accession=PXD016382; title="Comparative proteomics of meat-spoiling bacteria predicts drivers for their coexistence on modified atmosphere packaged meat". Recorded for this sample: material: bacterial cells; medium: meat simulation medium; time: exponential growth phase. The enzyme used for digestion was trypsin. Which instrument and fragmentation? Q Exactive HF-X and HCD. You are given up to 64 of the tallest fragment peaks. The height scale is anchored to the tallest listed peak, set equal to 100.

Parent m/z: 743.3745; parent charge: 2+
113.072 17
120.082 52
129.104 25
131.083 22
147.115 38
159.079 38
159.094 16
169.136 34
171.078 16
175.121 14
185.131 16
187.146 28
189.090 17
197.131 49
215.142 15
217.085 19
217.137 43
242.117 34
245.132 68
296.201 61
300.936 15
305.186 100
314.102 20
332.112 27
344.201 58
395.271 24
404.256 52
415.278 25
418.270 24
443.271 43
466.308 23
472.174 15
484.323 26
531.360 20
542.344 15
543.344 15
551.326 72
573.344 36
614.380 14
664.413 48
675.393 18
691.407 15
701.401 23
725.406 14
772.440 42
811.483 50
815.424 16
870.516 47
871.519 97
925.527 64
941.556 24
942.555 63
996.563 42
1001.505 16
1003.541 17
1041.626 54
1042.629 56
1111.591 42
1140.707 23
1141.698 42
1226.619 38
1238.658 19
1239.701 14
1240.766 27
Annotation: 147.115 y1 +K, 305.186 y3 +GT, 404.256 y4 +V, 551.326 y5 +F, 664.413 y6 +L, 811.483 y7 +F, 925.527 y8 +N, 996.563 y9 +A, 1111.591 y10 +D, 1226.619 y11 +D, 159.079 b2 +AS, 129.104 y1-H2O, 242.117 b3-H2O, 472.174 b5-H2O, 131.083 a2, 314.102 int TDD-H2O, 332.112 int TDD, 120.082 imm. F
Peptide: ASTDDANFLFVGTK
Estimated probability: 99%
Runners-up: -
Molecular formula: C66H100N16O23
Monoisotopic mass: 1484.7147 Da
Precursor mass error: +13.3 ppm
Matched intensity: 36%
Bond coverage: 11 of 13
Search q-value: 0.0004
Measured neutral mass: 1484.734 Da
Peptide ends: one end was not made by the enzyme
Residues whose order the peaks leave open: A1-S2, G12-T13